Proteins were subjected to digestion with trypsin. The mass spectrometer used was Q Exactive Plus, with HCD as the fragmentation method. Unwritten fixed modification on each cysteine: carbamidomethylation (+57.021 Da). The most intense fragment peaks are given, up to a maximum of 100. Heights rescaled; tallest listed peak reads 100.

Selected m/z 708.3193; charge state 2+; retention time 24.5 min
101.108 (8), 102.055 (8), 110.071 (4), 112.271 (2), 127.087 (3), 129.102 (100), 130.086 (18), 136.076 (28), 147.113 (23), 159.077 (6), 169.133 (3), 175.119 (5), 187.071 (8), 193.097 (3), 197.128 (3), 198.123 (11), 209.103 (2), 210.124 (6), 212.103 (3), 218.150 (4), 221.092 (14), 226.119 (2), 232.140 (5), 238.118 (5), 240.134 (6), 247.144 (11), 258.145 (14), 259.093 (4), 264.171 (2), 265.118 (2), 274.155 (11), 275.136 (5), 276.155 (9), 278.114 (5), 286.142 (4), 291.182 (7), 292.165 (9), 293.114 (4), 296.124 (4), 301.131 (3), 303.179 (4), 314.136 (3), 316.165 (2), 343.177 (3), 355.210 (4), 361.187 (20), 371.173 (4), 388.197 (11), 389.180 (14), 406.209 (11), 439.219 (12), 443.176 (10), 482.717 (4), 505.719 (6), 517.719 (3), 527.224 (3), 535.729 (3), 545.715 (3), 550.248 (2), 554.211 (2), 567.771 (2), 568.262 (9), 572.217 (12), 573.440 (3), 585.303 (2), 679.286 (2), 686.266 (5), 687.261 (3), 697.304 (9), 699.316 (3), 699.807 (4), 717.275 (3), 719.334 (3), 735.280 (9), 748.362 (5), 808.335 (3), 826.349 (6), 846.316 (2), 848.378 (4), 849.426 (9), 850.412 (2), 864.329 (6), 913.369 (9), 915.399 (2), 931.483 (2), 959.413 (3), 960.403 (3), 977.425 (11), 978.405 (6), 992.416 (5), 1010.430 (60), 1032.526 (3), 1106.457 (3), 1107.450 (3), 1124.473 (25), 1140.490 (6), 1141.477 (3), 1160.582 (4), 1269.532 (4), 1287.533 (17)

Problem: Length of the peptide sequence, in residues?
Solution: Length: 11 residues.

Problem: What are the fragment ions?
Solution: [(147.113, "y(1) +K"), (276.155, "y(2) +E"), (439.219, "y(3) +Y"), (568.262, "y(4) +E"), (697.304, "y(5) +E"), (826.349, "y(6) +E"), (913.369, "y(7) +S"), (1010.430, "y(8) +P"), (505.719, "y(8)^2"), (1124.473, "y(9) +N"), (1287.533, "y(10) +Y"), (292.165, "b(2) +KY"), (406.209, "b(3) +N"), (719.334, "b(6) +PSE"), (848.378, "b(7) +E"), (977.425, "b(8) +E"), (1140.490, "b(9) +Y"), (1269.532, "b(10) +E"), (129.102, "y(1)-18"), (130.086, "y(1)-17"), (258.145, "y(2)-18"), (550.248, "y(4)-18"), (679.286, "y(5)-18"), (808.335, "y(6)-18"), (992.416, "y(8)-18"), (1106.457, "y(9)-18"), (1107.450, "y(9)-17"), (274.155, "b(2)-18"), (275.136, "b(2)-17"), (388.197, "b(3)-18"), (389.180, "b(3)-17"), (959.413, "b(8)-18"), (960.403, "b(8)-17"), (101.108, "a(1)"), (264.171, "a(2)"), (699.316, "precursor-18^2"), (699.807, "precursor-17^2"), (212.103, "internal-NP"), (259.093, "internal-EE"), (265.118, "internal-EY-28"), (278.114, "internal-YN"), (293.114, "internal-EY"), (296.124, "internal-PSE-18"), (314.136, "internal-PSE"), (443.176, "internal-PSEE"), (572.217, "internal-PSEEE"), (735.280, "internal-PSEEEY"), (102.055, "imm. E"), (136.076, "imm. Y")]

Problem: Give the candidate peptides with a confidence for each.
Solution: KYNPSEEEYEK (0.99)

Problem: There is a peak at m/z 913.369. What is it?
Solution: m/z 913.369 is y(7): the last 7 residues (SEEEYEK), charge 1+.